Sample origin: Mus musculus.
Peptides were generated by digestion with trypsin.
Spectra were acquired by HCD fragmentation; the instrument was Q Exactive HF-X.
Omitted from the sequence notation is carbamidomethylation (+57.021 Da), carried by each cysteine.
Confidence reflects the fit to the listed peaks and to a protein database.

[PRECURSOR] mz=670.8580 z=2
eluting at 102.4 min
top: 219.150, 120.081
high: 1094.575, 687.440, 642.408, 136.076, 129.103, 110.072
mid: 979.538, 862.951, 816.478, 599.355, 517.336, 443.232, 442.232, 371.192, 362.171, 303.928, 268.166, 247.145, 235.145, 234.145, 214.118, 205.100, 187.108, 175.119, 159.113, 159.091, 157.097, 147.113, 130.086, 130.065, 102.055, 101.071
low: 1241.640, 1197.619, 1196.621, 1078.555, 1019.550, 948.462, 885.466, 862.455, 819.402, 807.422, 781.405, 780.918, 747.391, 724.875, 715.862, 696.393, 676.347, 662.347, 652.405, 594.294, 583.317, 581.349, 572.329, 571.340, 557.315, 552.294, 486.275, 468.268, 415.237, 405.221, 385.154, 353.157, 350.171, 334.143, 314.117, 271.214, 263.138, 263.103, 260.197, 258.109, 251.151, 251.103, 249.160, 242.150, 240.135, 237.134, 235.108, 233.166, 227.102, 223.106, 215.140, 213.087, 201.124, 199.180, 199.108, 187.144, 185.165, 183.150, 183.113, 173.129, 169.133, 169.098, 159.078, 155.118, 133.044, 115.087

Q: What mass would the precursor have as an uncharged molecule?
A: M = (m/z − 1.00728) × 2 = 1339.701 Da.

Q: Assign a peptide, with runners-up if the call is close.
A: {"VFDYEGLGSLLK": 0.99}

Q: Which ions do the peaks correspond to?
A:
F immonium 120.081
a2 219.150
y10 1094.575
y1-H2O 129.103
Y immonium 136.076
y7 687.440
b2 247.145
y9 979.538
y8 816.478
b3 362.171
y1 147.113
y1-NH3 130.086
E immonium 102.055
y5 517.336
precursor-NH3++ 662.347
y11 1241.640
y2 260.197

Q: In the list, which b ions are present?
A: b2 and b3.

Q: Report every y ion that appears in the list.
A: y1, y2, y5, y7, y8, y9, y10 and y11.

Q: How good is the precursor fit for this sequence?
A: The expected m/z is 670.8585, making the error -0.7 ppm.

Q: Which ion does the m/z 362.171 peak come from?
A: At m/z 362.171 the ion is b3, which denotes the first 3 residues (VFD), charge 1+.